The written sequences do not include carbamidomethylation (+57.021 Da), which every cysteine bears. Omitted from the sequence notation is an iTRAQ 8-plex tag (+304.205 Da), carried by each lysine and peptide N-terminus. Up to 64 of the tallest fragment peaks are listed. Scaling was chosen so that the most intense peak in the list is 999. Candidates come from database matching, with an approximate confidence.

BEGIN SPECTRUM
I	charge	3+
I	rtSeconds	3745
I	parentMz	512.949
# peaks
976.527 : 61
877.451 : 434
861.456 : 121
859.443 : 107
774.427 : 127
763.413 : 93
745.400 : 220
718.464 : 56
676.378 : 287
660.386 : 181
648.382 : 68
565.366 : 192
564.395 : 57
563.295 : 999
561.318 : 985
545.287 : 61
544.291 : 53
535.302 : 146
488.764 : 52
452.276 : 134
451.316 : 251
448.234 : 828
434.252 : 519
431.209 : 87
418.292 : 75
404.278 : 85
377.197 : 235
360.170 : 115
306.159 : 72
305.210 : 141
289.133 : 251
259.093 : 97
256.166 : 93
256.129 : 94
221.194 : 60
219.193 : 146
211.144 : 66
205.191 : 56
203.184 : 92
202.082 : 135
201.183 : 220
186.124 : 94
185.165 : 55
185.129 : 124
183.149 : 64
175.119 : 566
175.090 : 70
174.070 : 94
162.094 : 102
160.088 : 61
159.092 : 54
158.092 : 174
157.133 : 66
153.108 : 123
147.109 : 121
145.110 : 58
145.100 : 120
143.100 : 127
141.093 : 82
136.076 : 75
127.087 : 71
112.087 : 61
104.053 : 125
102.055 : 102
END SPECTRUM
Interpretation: EELSNVLAAMR (very strong)
Modifications: only the fixed ones; Backbone bonds with an ion: 10 of 10; Taxon: Homo sapiens; Residues whose order the peaks leave open: none
Interpreted peaks: 102.055 (E immonium) | 104.053 (M immonium) | 112.087 (R-NH3 immonium) | 157.133 (internal LA-CO) | 158.092 (y1-NH3) | 175.119 (y1) | 185.129 (internal LA) | 202.082 (internal SN) | 256.166 (internal LAA) | 289.133 (y2-NH3) | 305.210 (intact tag) | 306.159 (y2) | 360.170 (y3-NH3) | 377.197 (y3) | 431.209 (y4-NH3) | 434.252 (b1) | 448.234 (y4) | 535.302 (a2) | 544.291 (y5-NH3) | 545.287 (b2-H2O) | 561.318 (y5) | 563.295 (b2) | 648.382 (a3) | 660.386 (y6) | 676.378 (b3) | 745.400 (b4-H2O) | 763.413 (b4) | 774.427 (y7) | 859.443 (b5-H2O) | 861.456 (y8) | 877.451 (b5) | 976.527 (b6)

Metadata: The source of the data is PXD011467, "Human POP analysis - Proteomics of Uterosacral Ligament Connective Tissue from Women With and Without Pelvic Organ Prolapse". Biological source: Homo sapiens. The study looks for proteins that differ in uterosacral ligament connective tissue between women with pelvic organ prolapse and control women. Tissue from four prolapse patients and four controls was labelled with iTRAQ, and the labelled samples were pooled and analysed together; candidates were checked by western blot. Sample conditions: material: uterosacral ligament connective tissue. The peptides result from digestion with trypsin. Instrument of acquisition: Q Exactive.